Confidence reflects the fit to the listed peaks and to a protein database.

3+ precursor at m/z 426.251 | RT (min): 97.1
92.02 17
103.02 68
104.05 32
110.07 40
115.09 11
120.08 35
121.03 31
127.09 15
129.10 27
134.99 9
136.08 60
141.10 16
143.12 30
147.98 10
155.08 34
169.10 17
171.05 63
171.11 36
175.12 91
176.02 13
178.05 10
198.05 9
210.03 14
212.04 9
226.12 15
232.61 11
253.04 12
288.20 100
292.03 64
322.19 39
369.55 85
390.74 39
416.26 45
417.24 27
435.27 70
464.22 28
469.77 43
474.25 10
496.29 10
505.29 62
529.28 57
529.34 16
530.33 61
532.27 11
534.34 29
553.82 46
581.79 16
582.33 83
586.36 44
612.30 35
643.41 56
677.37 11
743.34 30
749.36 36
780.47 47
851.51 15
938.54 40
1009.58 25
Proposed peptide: LGPASAHLLELR 0.99
PTMs: none
Molecular formula: C57H97N17O16
Monoisotopic mass: 1275.7299 Da
Explained intensity: 52%
Bond coverage: 11 of 11
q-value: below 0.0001
From protein: rRNA methyltransferase (rrmA, Q9I4H6)
Position in protein: 173-184
Observed mass: 1275.731 Da
Stretches of unproven order: none
Labelled peaks: 110.07 -> imm. H | 127.09 -> int GP-28 | 141.10 -> int PA-28 | 143.12 -> a_2 | 155.08 -> int GP | 169.10 -> int PA | 171.11 -> b_2 | 175.12 -> y_1 | 226.12 -> int GPA | 288.20 -> y_2 | 369.55 -> y_10^3+ | 390.74 -> y_6^2+ | 417.24 -> y_3 | 464.22 -> int PASAH | 469.77 -> y_8^2+ | 505.29 -> y_9^2+ | 530.33 -> y_4 | 553.82 -> y_10^2+ | 582.33 -> y_11^2+ | 643.41 -> y_5 | 780.47 -> y_6 | 851.51 -> y_7 | 938.54 -> y_8 | 1009.58 -> y_9
Probably mixed in: KPGDVDMVIFR, 3+, precursor 426.23. Ions: 322.19 -> y_2 | 435.27 -> y_3 | 534.34 -> y_4 | 612.30 -> b_6 | 743.34 -> b_7

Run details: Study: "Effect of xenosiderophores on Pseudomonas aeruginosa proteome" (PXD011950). Source organism: Pseudomonas aeruginosa PAO1. Conditions of this sample: strain: PAO1; material: cell lysate; medium: iron-starvation medium. Protease for the digest: trypsin. The spectra were recorded on Q Exactive.